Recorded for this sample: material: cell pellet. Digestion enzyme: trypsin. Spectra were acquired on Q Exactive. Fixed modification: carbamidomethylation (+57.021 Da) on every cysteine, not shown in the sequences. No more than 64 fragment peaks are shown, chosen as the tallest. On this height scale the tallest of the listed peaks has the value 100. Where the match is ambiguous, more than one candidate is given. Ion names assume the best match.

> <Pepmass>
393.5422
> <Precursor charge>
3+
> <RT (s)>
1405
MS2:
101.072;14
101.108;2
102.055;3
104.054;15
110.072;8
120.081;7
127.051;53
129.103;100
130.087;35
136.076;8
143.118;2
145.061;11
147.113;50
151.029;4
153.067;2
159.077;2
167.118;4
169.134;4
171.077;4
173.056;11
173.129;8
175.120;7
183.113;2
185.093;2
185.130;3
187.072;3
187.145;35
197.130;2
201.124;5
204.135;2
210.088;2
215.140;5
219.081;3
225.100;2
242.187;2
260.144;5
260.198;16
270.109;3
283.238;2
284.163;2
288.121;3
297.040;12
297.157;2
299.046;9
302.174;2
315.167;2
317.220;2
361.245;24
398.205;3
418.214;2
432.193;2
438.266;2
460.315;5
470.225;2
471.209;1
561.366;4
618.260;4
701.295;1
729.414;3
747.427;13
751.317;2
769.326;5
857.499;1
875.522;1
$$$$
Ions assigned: K immonium = 101.108, E immonium = 102.055, M immonium = 104.054, y1-H2O = 129.103, y1-NH3 = 130.087, a2 = 145.061, y1 = 147.113, b2 = 173.056, y2-H2O = 242.187, y2 = 260.198, int(GET-H2O) = 270.109, int(TVT-H2O) = 284.163, int(GET) = 288.121, int(KGE-H2O) = 297.157, int(TVT) = 302.174, int(KGE) = 315.167, y3 = 361.245, b4 = 432.193, y8^2 = 438.266, y4 = 460.315, b5-H2O = 471.209, y5 = 561.366, b6 = 618.260, b7-H2O = 701.295, y7-H2O = 729.414, y7 = 747.427, y8 = 875.522
Peptide call: GDMKGETVTIK
Confidence: secure
Competing matches: none
Mods: none
Calculated mass: 1177.6013 Da
Mass error: +3.0 ppm
Matched intensity: 57%